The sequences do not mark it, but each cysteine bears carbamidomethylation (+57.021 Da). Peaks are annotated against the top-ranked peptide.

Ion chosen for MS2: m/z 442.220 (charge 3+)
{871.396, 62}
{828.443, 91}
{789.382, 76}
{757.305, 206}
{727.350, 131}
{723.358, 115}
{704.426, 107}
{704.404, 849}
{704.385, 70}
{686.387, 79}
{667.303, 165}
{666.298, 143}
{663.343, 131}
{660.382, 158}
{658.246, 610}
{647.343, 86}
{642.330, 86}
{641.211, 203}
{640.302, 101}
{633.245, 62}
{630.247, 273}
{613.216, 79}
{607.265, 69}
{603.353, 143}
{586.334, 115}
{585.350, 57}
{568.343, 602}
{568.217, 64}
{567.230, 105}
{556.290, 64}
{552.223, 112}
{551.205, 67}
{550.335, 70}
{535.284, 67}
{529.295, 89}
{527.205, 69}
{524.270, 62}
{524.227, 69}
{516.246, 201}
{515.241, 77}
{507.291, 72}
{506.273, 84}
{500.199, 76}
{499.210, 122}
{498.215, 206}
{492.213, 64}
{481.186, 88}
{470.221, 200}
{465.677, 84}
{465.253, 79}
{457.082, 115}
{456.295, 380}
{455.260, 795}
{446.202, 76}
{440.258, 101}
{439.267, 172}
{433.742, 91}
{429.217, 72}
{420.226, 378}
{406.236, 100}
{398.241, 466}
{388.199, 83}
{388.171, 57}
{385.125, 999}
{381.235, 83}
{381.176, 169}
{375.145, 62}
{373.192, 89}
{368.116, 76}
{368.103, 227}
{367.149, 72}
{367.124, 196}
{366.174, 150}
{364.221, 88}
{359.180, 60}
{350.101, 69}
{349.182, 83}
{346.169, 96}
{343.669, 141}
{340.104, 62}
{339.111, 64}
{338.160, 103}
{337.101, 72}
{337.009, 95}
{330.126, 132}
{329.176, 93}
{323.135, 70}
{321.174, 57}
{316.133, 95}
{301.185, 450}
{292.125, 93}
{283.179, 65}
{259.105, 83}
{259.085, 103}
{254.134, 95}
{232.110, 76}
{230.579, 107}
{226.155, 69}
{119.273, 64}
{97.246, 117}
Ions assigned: 301.19 is y3 +GPK | 398.24 is y4 +P | 455.26 is y5 +G | 568.34 is y6 +L | 385.13 is b3 +CSH | 498.22 is b4 +L | 658.25 is b5 +C | 757.31 is b6 +V | 226.16 is y2-H2O | 367.12 is b3-H2O | 630.25 is a5 | 373.19 is int LCV
Best candidate: CSHLCVLGPGPK
Confidence in the match: firm
PTMs: only the fixed ones | Formula: C56H93N17O16S2 | Share of listed intensity explained: 34% | Cleavages seen: 7 of 11 | Order not shown by the fragments: C1-H3, G10-K12

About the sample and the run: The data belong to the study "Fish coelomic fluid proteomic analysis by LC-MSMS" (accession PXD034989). Digestion was done with trypsin. Tandem mass spectra were obtained on timsTOF Pro.